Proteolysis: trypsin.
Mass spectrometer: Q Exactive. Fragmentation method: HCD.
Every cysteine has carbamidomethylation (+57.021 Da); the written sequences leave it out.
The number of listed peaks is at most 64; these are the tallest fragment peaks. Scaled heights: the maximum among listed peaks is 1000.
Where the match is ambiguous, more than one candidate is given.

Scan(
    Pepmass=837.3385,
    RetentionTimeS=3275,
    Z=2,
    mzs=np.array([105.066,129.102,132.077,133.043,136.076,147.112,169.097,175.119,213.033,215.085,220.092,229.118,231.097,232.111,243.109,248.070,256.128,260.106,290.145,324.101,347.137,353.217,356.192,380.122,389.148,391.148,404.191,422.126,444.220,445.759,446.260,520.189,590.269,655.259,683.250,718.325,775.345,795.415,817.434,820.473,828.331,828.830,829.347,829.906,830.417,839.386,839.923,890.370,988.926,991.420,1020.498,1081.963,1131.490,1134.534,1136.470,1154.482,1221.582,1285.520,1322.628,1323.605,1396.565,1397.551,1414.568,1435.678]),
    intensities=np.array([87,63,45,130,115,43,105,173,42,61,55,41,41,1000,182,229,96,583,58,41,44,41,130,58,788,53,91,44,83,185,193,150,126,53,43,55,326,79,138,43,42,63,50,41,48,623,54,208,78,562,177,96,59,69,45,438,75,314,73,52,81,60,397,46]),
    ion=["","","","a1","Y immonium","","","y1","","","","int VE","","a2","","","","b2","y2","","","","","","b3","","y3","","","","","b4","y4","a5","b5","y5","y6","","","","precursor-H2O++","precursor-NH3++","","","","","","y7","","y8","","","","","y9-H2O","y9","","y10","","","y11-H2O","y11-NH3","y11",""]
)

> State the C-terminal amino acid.
The residue is arginine (R).

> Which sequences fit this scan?
CVEMYTDGQWNDR [firm, 99%]

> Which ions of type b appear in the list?
b2, b3, b4 and b5.

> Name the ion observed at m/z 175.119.
The peak at m/z 175.119 belongs to y1, i.e. the last residue (R), charge 1+.

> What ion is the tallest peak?
m/z 232.111: a2, the first 2 residues (CV), charge 1+, minus CO.

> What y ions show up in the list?
y1, y2, y3, y4, y5, y6, y7, y8, y9, y10 and y11.